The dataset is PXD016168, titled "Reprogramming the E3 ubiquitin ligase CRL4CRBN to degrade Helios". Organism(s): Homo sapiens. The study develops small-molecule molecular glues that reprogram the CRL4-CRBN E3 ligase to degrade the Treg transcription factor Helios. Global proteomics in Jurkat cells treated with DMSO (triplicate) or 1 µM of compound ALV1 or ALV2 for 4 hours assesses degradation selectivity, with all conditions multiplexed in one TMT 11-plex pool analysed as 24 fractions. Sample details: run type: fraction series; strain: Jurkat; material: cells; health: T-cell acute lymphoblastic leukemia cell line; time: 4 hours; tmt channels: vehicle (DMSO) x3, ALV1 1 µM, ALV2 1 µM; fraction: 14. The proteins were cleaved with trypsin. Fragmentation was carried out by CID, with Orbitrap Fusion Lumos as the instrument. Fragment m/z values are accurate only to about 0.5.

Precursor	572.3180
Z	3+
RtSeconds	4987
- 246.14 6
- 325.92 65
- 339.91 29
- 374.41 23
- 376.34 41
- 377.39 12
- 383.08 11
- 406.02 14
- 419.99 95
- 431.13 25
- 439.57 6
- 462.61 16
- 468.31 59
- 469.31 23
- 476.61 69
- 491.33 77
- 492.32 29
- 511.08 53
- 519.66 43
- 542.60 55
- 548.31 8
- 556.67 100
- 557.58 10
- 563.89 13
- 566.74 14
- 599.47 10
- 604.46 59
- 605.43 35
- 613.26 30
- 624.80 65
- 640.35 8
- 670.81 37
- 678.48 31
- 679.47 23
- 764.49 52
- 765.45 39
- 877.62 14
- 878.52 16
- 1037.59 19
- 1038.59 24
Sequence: [+229.1629]-THPIC[+57.0215]LC[+57.0215]LDK[+229.1629]
Confidence: 99%
Molecular formula: C69[13C]8H129N17[15N]2O20S2
Intensity explained: 68%
Backbone bonds with an ion: 8 of 9
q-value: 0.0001
Residues the ladder does not order: P3-I4
Explained peaks: 376.34 y1, 491.33 y2, 246.14 y2^2, 604.46 y3, 764.49 y4, 383.08 y4^2, 877.62 y5, 439.57 y5^2, 1037.59 y6, 519.66 y6^2, 624.80 y8^2, 462.61 y9^3, 468.31 b2, 678.48 b4, 339.91 b4^2, 419.99 b5^2, 476.61 b6^2, 556.67 b7^2, 613.26 b8^2, 670.81 b9^2, 377.39 y1 isotope, 469.31 b2 isotope, 492.32 y2 isotope